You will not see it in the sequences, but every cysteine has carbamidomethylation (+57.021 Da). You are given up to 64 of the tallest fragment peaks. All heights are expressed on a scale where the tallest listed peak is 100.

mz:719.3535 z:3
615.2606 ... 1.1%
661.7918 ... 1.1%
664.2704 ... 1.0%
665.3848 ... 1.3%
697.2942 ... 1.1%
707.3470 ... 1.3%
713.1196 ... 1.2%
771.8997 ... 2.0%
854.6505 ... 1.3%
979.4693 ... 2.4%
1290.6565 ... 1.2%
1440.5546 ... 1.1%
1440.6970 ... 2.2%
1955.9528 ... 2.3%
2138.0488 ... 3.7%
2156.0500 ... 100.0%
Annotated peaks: none
Match: unidentified
Observed mass: 2155.039 Da

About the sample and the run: Organism(s): Mus musculus. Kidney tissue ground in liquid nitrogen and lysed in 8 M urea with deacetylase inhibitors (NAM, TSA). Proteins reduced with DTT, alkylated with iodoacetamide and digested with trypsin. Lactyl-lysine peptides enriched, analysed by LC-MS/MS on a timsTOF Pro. The sample: material: kidney. Digestion protease: trypsin. The mass spectrometer used for acquisition was timsTOF Pro. Multiply charged fragments may be listed at their singly charged m/z, since the data were charge-deconvoluted.